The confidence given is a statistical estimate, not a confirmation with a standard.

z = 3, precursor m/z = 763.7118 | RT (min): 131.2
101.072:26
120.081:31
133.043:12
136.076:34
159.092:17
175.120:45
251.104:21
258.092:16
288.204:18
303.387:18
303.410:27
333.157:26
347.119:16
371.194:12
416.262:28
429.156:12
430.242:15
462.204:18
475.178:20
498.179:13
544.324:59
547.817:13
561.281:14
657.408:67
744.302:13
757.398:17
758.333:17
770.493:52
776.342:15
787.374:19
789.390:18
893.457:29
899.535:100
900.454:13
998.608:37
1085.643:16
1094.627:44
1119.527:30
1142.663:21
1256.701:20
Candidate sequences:
* TSIC[Carbamidomethyl]WQPC[Carbamidomethyl]NGSVELLQQLR (confidence 99%)
PTMs: carbamidomethylation on C4 and carbamidomethylation on C8
Elemental formula: C97H157N29O31S2
Monoisotopic mass: 2288.1042 Da
Error: +4.1 ppm
From protein: Rhythmically expressed gene 2 protein (Reg-2, Q94915)
Species: Drosophila melanogaster
Order taken from the database: T1-C4, W5-Q6, P7-C8
Marked peaks: [(899.535, "y7"), (657.408, "y5"), (544.324, "y4"), (770.493, "y6"), (175.120, "y1"), (998.608, "y8"), (416.262, "y3"), (101.072, "Q immonium"), (1142.663, "y10"), (475.178, "internal-C[Carbamidomethyl]WQ"), (1256.701, "y11"), (462.204, "b4"), (288.204, "y2"), (757.398, "y13 2+"), (159.092, "W immonium"), (758.333, "b6-H2O"), (258.092, "internal-PC[Carbamidomethyl]"), (347.119, "internal-C[Carbamidomethyl]W"), (1085.643, "y9"), (776.342, "b6"), (429.156, "internal-PC[Carbamidomethyl]NG"), (133.043, "C(cam) immonium")]

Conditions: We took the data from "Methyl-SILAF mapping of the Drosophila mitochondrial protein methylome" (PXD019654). The sample comes from Drosophila melanogaster. Enzyme used for proteolysis: trypsin. Ion dissociation was performed by HCD.